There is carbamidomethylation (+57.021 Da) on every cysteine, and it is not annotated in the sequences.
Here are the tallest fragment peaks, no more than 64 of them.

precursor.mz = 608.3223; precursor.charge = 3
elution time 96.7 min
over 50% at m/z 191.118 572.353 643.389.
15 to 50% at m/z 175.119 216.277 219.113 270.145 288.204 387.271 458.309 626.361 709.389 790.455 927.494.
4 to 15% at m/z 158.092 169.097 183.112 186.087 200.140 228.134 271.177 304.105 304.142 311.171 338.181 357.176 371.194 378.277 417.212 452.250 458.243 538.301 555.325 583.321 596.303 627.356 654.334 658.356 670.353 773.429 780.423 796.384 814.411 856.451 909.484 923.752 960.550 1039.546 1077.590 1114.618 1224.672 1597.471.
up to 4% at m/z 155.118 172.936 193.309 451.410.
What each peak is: {"175.119": "y1 +R", "288.204": "y2 +L", "387.271": "y3 +V", "458.309": "y4 +A", "572.353": "y5 +N", "643.389": "y6 +A", "790.455": "y7 +F", "158.092": "y1-NH3", "271.177": "y2-NH3", "555.325": "y5-NH3", "626.361": "y6-NH3", "773.429": "y7-NH3", "169.097": "int. PA", "186.087": "int. AN", "191.118": "int. FA-CO", "219.113": "int. FA"}
Peptide: [Acetyl]-AFPAM[Oxidation]SLSGLFANAVLR
Estimated probability: 99%
Formula: C83H131N21O23S; Theoretical neutral mass: 1821.9447 Da; Precursor mass error: +0.2 ppm; Matched intensity: 58%; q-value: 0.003

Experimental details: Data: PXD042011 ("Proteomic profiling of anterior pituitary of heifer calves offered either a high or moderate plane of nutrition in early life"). Source species: Bos taurus. Conditions of this sample: material: anterior pituitary; treatment: high plane of nutrition; time: 21 weeks of age. Digestion: trypsin. Instrument: Q Exactive HF; fragmentation: HCD.